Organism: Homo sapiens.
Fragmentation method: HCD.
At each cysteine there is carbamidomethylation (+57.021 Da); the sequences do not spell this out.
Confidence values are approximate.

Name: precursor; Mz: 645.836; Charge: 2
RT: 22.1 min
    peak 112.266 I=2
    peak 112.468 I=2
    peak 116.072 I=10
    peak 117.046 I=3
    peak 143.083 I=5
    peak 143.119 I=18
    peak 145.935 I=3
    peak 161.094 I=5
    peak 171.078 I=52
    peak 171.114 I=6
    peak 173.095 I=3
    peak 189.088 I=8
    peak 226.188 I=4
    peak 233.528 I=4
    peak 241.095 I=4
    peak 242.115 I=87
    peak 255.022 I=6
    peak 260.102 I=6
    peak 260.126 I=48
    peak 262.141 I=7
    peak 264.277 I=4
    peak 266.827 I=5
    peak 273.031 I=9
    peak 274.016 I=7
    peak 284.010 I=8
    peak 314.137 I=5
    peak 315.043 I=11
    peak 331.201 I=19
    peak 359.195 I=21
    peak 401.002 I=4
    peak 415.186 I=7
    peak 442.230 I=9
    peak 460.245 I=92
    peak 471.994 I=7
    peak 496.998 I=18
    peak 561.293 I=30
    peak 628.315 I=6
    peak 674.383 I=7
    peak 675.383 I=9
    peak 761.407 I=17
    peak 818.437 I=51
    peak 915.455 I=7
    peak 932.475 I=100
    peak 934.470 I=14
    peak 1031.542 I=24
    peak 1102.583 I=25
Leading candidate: STAVNGSITPTDK, probability 0.99
Mods: none
Formula: C53H91N15O22
Theoretical neutral mass: 1289.6463 Da
Backbone bonds with an ion: 9 of 12
Protein match: Cytokine-like nuclear factor N-PAC (GLYR1, Q49A26)
Species: Homo sapiens
Neutral mass: 1289.657 Da
Peak identities:
  262.141 y2
  460.245 y4
  561.293 y5
  674.383 y6
  761.407 y7
  818.437 y8
  932.475 y9
  1031.542 y10
  1102.583 y11
  189.088 b2
  260.126 b3
  359.195 b4
  442.230 y4-H2O
  915.455 y9-NH3
  171.078 b2-H2O
  242.115 b3-H2O
  161.094 a2
  331.201 a4
  143.119 internal-AV-CO
  171.114 internal-AV
  173.095 internal-TA
  314.137 internal-PTD
  415.186 internal-TPTD